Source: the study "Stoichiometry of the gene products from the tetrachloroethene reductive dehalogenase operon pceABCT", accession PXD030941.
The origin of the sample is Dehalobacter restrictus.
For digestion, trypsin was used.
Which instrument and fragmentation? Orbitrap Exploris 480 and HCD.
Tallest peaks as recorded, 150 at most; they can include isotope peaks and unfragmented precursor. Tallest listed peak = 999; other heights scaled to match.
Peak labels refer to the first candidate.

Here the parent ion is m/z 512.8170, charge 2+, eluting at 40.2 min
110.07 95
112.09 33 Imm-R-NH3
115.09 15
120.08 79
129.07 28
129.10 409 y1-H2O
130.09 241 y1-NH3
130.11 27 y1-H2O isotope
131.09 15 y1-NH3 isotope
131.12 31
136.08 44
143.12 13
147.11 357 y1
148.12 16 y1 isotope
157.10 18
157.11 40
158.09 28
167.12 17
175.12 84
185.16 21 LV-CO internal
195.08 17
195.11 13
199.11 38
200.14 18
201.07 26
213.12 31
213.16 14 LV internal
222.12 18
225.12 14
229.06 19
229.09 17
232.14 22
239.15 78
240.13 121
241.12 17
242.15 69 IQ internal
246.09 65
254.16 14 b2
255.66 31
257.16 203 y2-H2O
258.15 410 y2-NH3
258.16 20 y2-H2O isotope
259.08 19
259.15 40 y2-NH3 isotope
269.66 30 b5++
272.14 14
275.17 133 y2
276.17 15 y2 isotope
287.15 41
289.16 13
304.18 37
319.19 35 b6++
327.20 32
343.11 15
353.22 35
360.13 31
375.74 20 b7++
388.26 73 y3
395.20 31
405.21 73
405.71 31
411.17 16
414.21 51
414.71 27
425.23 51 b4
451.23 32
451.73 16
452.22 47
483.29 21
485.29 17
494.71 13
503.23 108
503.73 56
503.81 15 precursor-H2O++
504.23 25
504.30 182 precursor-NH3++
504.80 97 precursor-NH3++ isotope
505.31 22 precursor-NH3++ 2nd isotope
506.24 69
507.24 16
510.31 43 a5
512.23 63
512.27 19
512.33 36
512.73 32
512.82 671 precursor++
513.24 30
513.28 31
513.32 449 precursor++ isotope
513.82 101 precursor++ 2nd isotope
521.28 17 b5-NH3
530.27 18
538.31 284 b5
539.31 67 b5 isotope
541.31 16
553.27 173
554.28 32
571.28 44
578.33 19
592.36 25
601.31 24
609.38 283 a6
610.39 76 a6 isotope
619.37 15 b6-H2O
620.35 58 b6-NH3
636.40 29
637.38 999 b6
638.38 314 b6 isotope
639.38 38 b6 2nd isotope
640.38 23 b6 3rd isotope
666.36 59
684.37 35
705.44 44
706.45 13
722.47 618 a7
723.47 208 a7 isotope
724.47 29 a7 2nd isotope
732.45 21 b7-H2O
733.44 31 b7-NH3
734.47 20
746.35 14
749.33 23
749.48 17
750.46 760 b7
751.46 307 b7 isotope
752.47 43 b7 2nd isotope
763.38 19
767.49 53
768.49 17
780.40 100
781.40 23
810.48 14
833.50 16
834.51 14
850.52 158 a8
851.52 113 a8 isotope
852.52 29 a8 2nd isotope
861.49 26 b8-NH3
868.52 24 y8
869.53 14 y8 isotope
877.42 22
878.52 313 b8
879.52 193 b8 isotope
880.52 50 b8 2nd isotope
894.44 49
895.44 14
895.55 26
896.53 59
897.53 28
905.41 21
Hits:
1. RPNGLVIQK: 99%
PTMs: none | Formula: C45H81N15O12 | Share of listed intensity explained: 74% | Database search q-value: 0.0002 | Protein: Gamma-glutamyl phosphate reductase (proA, A0A857DIY0) | Protein's organism: Dehalobacter restrictus | Stretches of unproven order: N3-G4
Likely co-fragmented peptide: MNNITYNR/2 at m/z 513.25, with y1 175.12, b2 246.09, y2 289.16, b3 360.13, y3 452.22, y4 553.27, y5 666.36, y6 780.40, y7 894.44